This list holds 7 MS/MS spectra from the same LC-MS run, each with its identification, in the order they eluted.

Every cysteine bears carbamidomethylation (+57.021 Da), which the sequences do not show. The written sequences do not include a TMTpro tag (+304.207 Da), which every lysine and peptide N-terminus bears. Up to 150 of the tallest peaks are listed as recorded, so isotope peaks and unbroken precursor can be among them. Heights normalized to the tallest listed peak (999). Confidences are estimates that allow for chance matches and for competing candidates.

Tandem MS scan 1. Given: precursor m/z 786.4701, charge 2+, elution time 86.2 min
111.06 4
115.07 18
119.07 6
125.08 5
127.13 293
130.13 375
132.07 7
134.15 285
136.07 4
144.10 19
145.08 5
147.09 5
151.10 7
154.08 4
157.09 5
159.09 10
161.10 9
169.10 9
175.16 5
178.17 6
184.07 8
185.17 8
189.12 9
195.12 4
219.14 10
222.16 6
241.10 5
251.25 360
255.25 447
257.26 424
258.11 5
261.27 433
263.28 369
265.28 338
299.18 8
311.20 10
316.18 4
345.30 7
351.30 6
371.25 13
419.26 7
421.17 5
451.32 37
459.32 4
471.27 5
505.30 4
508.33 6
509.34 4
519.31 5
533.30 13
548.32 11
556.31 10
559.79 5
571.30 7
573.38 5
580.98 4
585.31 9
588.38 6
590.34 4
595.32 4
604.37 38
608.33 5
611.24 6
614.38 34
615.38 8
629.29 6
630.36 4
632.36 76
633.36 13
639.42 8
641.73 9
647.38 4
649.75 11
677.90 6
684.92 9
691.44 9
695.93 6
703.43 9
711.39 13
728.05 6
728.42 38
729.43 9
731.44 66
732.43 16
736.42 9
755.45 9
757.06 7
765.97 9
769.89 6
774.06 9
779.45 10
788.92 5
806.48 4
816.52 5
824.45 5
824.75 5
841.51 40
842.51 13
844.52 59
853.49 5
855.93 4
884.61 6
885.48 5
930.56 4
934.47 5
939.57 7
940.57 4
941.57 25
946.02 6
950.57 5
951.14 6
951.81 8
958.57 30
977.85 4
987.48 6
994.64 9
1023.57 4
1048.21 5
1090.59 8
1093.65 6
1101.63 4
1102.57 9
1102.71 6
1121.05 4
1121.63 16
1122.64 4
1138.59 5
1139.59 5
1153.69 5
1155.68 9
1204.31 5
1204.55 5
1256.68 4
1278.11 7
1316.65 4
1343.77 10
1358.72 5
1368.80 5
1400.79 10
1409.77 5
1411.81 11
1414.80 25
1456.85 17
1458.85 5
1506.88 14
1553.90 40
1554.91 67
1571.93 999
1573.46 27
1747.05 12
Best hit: NNVVINYK (confidence 90%)
Modified residues: only the fixed ones
Cleavages seen: 7 of 7
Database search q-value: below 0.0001
Observed mass: 1570.926 Da
Residues the ladder does not order: none
Ion assignments:
prec 1571.93
reporter ion 130.13
reporter ion 127.13
reporter ion 134.15
b(3) 632.36
b(4) 731.44
b(5) 844.52
y(4) 841.51
y(3) 728.42
a(3) 604.37
y(1) 451.32
y(2) 614.38
b(6) 958.57
b(7) 1121.63
b(2) 533.30
y(3)-NH3 711.39
b(3) isotope 633.36
y(4) isotope 842.51
y(3) isotope 729.43
y(2) isotope 615.38
b(1) 419.26
a(5) 816.52
y(7) 1153.69
a(6) 930.56
a(2) 505.30
imm Y 136.07
b(7) isotope 1122.64

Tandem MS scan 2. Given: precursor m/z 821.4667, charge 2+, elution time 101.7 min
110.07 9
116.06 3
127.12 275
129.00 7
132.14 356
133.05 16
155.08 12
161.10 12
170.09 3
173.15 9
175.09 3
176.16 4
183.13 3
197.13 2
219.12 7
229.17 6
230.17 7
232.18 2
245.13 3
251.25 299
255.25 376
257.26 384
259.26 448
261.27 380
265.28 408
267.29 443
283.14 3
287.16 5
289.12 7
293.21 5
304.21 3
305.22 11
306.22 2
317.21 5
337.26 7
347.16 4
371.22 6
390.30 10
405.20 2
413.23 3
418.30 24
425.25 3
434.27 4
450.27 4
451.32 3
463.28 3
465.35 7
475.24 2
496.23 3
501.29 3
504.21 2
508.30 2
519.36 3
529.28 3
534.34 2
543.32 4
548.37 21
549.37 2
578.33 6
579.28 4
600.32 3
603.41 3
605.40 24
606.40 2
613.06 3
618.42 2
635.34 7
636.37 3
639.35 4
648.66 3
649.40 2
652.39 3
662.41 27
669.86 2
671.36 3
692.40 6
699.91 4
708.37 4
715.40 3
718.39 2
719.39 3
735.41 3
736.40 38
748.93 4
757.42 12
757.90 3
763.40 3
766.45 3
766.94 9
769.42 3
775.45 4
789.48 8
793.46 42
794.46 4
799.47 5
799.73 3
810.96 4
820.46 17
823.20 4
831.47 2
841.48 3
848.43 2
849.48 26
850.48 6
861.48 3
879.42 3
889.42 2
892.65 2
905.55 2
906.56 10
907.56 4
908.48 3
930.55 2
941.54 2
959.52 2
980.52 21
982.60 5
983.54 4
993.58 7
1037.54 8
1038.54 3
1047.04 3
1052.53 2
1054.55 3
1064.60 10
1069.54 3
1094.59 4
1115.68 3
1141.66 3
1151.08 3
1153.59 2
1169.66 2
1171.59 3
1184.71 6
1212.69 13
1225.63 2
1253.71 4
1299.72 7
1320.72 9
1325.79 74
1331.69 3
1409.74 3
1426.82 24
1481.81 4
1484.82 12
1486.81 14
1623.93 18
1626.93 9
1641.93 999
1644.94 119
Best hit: LCGTIMGGPK (confidence 90%)
Modified residues: only the fixed ones
Cleavages seen: 9 of 9
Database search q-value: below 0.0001
Observed mass: 1640.919 Da
Residues the ladder does not order: none
Ion assignments:
prec 1641.93
reporter ion 132.14
reporter ion 127.12
y(5) 793.46
b(4) 736.40
y(4) 662.41
b(5) 849.48
b(1) 418.30
y(3) 605.40
b(6) 980.52
y(2) 548.37
cleaved tag 305.22
a(1) 390.30
y(8) 1064.60
b(7) 1037.54
b(3) 635.34
b(5) isotope 850.48
b(2) 578.33
y(5) isotope 794.46
y(1) 451.32
b(7) isotope 1038.54
b(5)-H2O 831.47
y(3) isotope 606.40
y(2) isotope 549.37
b(4)-H2O 718.39

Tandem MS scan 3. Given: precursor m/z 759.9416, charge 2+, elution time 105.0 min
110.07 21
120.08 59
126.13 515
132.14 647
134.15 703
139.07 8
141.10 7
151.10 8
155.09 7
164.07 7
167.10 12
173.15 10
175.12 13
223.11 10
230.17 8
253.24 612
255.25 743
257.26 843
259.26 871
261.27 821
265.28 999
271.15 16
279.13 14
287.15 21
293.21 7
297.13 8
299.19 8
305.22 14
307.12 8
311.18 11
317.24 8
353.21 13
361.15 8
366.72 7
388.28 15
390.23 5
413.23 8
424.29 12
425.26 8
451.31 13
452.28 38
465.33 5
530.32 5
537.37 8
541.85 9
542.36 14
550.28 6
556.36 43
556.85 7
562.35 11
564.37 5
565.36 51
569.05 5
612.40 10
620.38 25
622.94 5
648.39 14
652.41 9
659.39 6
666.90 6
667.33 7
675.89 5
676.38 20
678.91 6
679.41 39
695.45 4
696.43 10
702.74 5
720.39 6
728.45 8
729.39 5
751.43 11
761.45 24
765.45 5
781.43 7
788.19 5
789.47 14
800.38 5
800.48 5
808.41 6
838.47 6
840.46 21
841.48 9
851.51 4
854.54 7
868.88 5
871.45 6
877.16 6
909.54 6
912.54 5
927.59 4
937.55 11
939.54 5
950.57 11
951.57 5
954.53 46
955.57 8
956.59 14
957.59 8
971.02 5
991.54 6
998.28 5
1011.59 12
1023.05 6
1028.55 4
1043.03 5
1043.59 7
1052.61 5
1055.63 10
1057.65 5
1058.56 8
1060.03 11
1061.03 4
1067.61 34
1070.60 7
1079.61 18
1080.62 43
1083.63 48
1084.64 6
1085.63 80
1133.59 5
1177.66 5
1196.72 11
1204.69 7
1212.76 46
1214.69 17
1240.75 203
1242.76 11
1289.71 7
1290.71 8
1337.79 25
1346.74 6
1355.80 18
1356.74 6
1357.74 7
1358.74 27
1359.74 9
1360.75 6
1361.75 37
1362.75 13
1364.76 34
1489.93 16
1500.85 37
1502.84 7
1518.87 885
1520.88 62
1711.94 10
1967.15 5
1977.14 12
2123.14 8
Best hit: FLNKEPY (confidence 90%)
Modified residues: only the fixed ones
Cleavages seen: 6 of 6
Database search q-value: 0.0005
Observed mass: 1517.869 Da
Residues the ladder does not order: none
Ion assignments:
prec 1518.87
reporter ion 134.15
reporter ion 132.14
reporter ion 126.13
b(5) 1240.75
imm F 120.08
b(2) 565.36
y(5) 954.53
b(4)²⁺ 556.36
b(3) 679.41
b(1) 452.28
y(6) 1067.61
b(6) 1337.79
y(4) 840.46
y(2) 279.13
a(1) 424.29
prec-NH3²⁺ 751.43
a(2) 537.37

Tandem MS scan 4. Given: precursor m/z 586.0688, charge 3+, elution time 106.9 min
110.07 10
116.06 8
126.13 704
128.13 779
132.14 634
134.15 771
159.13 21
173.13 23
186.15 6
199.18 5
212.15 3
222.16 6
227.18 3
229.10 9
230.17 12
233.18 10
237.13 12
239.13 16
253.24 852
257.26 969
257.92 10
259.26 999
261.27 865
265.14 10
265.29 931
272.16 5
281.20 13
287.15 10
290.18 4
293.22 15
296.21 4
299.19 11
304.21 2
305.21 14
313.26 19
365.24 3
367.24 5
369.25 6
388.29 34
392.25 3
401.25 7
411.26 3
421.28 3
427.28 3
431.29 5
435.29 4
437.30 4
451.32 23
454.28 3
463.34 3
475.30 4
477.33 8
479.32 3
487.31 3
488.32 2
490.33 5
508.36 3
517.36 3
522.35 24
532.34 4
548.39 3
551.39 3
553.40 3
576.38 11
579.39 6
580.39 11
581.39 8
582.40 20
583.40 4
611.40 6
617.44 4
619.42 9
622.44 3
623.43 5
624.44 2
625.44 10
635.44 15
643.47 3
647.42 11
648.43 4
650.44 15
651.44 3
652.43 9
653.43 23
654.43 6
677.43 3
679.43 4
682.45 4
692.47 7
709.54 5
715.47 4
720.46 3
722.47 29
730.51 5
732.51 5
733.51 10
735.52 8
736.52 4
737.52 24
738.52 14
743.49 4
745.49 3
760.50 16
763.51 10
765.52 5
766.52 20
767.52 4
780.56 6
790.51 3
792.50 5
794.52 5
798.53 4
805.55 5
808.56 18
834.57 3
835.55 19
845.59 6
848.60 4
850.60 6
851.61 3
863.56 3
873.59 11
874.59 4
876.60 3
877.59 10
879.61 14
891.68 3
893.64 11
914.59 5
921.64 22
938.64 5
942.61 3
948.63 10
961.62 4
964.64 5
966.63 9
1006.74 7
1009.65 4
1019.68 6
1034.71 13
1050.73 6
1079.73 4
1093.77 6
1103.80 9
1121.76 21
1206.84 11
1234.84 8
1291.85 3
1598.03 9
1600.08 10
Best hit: KALLSLAK (confidence 90%)
Modified residues: only the fixed ones
Cleavages seen: 7 of 7
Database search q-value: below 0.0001
Observed mass: 1755.185 Da
Residues the ladder does not order: none
Ion assignments:
reporter ion 128.13
reporter ion 134.15
reporter ion 126.13
reporter ion 132.14
y(4) 722.47
y(2) 522.35
b(1) 737.52
b(7)²⁺ 653.43
y(1) 451.32
b(3) 921.64
b(5) 1121.76
y(5) 835.55
b(2) 808.56
y(3) 635.44
b(1) isotope 738.52
cleaved tag 305.21
b(4) 1034.71
prec-NH3³⁺ 580.39
a(6) 1206.84
a(3) 893.64
y(6) 948.63
b(6) 1234.84
y(7) 1019.68
b(1)²⁺ 369.25
a(2) 780.56

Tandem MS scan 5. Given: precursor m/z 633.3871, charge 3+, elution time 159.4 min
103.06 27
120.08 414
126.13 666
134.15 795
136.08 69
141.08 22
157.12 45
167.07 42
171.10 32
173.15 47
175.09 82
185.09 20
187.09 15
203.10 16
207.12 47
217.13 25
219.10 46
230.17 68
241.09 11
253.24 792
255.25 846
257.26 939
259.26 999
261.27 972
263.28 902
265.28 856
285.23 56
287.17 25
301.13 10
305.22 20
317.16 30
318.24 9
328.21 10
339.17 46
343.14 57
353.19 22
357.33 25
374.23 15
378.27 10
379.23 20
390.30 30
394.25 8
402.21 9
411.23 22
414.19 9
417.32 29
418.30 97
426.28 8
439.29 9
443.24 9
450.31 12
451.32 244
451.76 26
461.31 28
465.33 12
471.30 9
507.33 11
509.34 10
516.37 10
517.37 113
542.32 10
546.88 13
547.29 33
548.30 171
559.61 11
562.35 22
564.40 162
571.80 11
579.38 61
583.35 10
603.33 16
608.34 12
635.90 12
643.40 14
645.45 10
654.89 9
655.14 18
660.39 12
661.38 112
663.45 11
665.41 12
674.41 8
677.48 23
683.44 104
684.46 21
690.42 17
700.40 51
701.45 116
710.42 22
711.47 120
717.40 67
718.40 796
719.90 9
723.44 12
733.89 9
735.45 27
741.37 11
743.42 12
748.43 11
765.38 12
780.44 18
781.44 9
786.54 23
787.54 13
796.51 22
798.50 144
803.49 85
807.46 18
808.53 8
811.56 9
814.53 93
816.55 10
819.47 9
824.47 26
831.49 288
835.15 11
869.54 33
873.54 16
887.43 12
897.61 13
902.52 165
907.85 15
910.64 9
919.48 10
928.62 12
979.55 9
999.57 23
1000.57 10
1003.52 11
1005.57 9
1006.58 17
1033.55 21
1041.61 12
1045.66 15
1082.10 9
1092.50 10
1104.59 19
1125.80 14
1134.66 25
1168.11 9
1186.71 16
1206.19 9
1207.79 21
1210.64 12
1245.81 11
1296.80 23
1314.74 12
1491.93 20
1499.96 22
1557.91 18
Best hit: IVPSLLFNMQK (confidence 90%)
Modified residues: only the fixed ones
Cleavages seen: 8 of 10
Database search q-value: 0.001
Observed mass: 1897.139 Da
Residues the ladder does not order: P3-S4, L6-F7
Ion assignments:
reporter ion 134.15
reporter ion 126.13
imm F 120.08
y(1) 451.32
b(4) 701.45
b(2) 517.37
b(4)-H2O 683.44
b(1) 418.30
b(5) 814.53
y(2) 579.38
a(1) 390.30
y(4) 824.47
a(5) 786.54
y(3) 710.42
y(2)-NH3 562.35
b(5)-H2O 796.51
cleaved tag 305.22
a(5) isotope 787.54

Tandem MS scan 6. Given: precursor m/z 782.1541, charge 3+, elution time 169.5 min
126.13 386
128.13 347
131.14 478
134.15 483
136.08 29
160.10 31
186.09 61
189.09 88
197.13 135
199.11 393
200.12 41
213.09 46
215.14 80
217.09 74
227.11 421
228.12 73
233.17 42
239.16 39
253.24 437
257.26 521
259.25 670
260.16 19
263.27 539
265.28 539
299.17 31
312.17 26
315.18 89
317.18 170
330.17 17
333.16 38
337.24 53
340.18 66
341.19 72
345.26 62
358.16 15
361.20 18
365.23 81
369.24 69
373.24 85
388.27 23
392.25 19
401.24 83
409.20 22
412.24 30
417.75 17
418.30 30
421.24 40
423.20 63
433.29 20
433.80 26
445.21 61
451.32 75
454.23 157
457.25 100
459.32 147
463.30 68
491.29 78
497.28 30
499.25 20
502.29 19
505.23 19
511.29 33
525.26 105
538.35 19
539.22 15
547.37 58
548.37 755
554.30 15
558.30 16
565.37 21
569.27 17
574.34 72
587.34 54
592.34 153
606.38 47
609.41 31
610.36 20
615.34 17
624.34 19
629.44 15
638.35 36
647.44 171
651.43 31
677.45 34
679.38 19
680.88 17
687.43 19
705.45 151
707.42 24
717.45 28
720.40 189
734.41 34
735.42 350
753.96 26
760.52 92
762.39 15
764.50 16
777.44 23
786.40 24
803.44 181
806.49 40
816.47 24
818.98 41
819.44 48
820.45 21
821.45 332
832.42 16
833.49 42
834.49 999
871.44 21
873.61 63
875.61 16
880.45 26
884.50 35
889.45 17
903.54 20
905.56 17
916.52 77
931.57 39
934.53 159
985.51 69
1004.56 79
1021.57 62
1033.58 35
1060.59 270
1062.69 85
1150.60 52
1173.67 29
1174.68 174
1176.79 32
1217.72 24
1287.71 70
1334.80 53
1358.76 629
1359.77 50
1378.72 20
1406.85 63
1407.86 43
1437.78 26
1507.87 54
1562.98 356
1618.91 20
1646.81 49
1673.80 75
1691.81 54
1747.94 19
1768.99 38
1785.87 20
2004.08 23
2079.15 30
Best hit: TSLEVPEINALLLVPK (confidence 99%)
Modified residues: only the fixed ones
Cleavages seen: 12 of 15
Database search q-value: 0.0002
Observed mass: 2343.440 Da
Residues the ladder does not order: T1-L3, P6-E7
Ion assignments:
b(5) 834.49
y(2) 548.37
b(10) 1358.76
reporter ion 134.15
reporter ion 131.14
reporter ion 126.13
b(4) 735.42
reporter ion 128.13
b(7) 1060.59
y(3) 647.44
internal PEIN 454.23
internal PEINA 525.26
y(4) 760.52
y(1) 451.32
b(9) 1287.71
y(5) 873.61
b(10) isotope 1359.77
b(3) 606.38
a(5) 806.49
internal PEINAL 638.35
internal INA 299.17
b(8) 1173.67
a(4) 707.42
internal SLE 330.17

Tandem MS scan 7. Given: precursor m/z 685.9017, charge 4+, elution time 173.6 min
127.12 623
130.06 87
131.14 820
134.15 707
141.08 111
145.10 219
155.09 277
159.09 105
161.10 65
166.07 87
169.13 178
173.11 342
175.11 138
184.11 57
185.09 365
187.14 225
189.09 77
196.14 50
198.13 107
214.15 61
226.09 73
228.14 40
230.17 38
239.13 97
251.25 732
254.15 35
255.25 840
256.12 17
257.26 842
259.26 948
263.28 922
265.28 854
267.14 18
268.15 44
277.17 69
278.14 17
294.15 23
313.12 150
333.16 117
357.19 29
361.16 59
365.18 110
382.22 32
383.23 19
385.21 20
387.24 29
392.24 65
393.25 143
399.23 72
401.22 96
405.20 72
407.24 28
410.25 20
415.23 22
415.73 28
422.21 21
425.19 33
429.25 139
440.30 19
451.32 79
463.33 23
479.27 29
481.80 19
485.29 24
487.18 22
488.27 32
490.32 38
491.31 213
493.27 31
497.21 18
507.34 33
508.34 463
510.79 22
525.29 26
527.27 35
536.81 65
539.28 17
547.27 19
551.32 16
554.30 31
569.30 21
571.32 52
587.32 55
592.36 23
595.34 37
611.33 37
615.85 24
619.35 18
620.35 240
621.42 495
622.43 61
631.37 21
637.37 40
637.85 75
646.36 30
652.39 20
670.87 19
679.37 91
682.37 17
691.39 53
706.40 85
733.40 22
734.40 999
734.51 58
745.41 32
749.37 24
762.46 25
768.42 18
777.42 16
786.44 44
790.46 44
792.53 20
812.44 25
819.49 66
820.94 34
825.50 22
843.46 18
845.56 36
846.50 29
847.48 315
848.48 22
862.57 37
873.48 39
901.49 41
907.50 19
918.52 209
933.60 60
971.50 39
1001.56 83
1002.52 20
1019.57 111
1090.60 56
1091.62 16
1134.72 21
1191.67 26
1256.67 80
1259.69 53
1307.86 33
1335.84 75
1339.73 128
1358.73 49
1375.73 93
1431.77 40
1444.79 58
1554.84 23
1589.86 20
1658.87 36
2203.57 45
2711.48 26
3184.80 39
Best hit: SVENLATATTTLTSLAQLLGK (confidence 99%)
Modified residues: only the fixed ones
Cleavages seen: 14 of 20
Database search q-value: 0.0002
Observed mass: 2739.578 Da
Residues the ladder does not order: T9-L15
Ion assignments:
b(4) 734.40
reporter ion 131.14
reporter ion 134.15
reporter ion 127.12
y(3) 621.42
y(2) 508.34
b(5) 847.48
b(3) 620.35
b(2) 491.31
b(6) 918.52
b(7) 1019.57
b(11)-H2O 1375.73
a(4) 706.40
b(7)-H2O 1001.56
y(1) 451.32
b(1) 392.24
y(3) isotope 622.43
y(6) 933.60
y(4) 734.51
b(8) 1090.60
b(6)-NH3 901.49
y(5) 862.57
a(3) 592.36
b(5) isotope 848.48
b(13)-H2O 1589.86

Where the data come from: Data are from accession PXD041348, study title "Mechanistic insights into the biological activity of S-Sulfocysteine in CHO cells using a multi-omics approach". Sample source (organism): Cricetulus griseus. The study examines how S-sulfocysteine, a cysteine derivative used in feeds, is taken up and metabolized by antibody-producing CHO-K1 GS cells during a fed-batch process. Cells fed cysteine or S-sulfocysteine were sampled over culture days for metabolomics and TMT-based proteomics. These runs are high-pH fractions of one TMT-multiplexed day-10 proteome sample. Protease for the digest: trypsin. Instrument for these spectra: timsTOF Pro.